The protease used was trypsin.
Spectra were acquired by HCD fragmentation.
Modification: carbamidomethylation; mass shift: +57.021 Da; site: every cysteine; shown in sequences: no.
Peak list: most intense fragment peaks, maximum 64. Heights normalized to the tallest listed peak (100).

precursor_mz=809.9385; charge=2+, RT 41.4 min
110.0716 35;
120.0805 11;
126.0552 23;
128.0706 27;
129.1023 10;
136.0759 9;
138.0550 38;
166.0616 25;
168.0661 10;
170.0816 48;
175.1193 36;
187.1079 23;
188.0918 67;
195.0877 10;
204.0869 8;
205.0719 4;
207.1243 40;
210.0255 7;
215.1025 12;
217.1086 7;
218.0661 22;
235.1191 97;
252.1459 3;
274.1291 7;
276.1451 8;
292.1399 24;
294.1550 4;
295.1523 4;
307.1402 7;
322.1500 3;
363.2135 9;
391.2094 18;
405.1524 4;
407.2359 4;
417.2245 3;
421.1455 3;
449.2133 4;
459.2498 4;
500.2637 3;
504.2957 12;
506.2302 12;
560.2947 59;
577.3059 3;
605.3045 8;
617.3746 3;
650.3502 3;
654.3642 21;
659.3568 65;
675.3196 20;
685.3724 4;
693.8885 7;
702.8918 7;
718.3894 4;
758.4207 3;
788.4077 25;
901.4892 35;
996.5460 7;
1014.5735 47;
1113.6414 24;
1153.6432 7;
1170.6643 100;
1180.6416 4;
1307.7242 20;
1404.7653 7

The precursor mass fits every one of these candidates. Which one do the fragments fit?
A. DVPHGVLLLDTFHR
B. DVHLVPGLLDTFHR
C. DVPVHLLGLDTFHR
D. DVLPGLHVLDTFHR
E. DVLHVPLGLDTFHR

Option A.

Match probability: 99%
Fragment matches:
m/z 1170.6643: y10
m/z 235.1191: PH internal
m/z 560.2947: y4
m/z 1014.5735: y8
m/z 207.1243: PH-CO internal
m/z 175.1193: y1
m/z 901.4892: y7
m/z 110.0716: immonium H
m/z 788.4077: y6
m/z 292.1399: PHG internal
m/z 1113.6414: y9
m/z 187.1079: a2
m/z 675.3196: y5
m/z 391.2094: VPHG internal
m/z 215.1025: b2
m/z 504.2957: PHGVL internal
m/z 120.0805: immonium F
m/z 195.0877: HG internal
m/z 605.3045: b6
m/z 693.8885: y12-H2O++
m/z 702.8918: y12++
m/z 1404.7653: y12
m/z 1153.6432: y10-NH3
m/z 294.1550: HGV internal
m/z 295.1523: y2-NH3
m/z 407.2359: b8-H2O++
m/z 449.2133: b4
m/z 459.2498: y3
m/z 718.3894: b7
m/z 617.3746: PHGVLL internal
m/z 577.3059: a6